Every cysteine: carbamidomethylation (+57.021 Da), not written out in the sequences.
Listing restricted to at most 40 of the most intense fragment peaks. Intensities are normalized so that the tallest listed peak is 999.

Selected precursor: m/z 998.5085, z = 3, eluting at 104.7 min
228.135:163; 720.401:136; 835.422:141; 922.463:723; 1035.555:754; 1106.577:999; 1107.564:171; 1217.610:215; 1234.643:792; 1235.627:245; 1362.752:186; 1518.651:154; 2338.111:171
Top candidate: VVTGLELKDMSDDDLKQALSDEVVFAR
Assignment confidence: 0.90
Close rivals: none in contention
PTMs: none | Elemental formula: C129H213N33O46S | Theoretical neutral mass: 2992.5063 Da | Share of listed intensity explained: 81% | Backbone bonds with an ion: 7 of 26 | From protein: Cation-transporting P-type ATPase (IGS65_000915, A0AAX1K2Q8) | Position in protein: 606-632
Fragment matches:
  720.40 y6
  835.42 y7
  922.46 y8
  1035.56 y9
  1106.58 y10
  1234.64 y11
  1362.75 y12
  1217.61 y11-NH3

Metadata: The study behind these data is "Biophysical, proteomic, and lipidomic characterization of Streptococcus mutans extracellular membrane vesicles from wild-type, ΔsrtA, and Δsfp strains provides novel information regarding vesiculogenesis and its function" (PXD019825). The sample was taken from Streptococcus mutans serotype C. Recorded for this sample: material: cytoplasmic membrane; medium: Terleckyj defined medium; genotype: sfp deletion. Proteolysis was carried out with trypsin. Run on Q Exactive HF.